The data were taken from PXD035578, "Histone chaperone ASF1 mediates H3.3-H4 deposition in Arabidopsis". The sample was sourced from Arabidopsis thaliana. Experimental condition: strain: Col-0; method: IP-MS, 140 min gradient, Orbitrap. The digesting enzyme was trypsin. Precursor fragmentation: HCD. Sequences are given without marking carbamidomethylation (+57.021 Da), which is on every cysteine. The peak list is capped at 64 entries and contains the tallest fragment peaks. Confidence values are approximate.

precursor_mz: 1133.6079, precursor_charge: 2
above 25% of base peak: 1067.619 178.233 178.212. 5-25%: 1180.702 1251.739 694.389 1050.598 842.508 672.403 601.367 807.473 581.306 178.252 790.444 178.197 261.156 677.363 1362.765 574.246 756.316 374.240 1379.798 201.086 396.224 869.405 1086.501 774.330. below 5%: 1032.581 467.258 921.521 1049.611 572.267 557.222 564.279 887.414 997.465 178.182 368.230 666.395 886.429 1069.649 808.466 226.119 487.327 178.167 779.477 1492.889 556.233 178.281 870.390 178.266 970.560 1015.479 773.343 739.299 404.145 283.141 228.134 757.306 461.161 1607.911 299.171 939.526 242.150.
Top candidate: AEIGNSSDLQALPQGLANLLNK
Confidence in the match: firm, 99%
Theoretical neutral mass: 2265.1965 Da; Matched intensity: 54%; Cleavages seen: 15 of 21
Labelled peaks: 201.086 = b2+, 226.119 = internal PQ, 228.134 = internal NL, 242.150 = internal LQ, 261.156 = y2+, 283.141 = internal PQG, 299.171 = internal QGL, 374.240 = y3+, 396.224 = internal LPQG, 467.258 = internal PQGLA, 487.327 = y4+, 572.267 = b6+, 581.306 = internal PQGLAN, 601.367 = y5+, 672.403 = y6+, 756.316 = b8-H2O+, 757.306 = b8-NH3+, 774.330 = b8+, 842.508 = y8+, 869.405 = b9-H2O+, 870.390 = b9-NH3+, 887.414 = b9+, 970.560 = y9+, 997.465 = b10-H2O+, 1015.479 = b10+, 1050.598 = y10-NH3+, 1067.619 = y10+, 1086.501 = b11+, 1180.702 = y11+, 1251.739 = y12+, 1362.765 = y13-NH3+, 1379.798 = y13+, 1492.889 = y14+, 1607.911 = y15+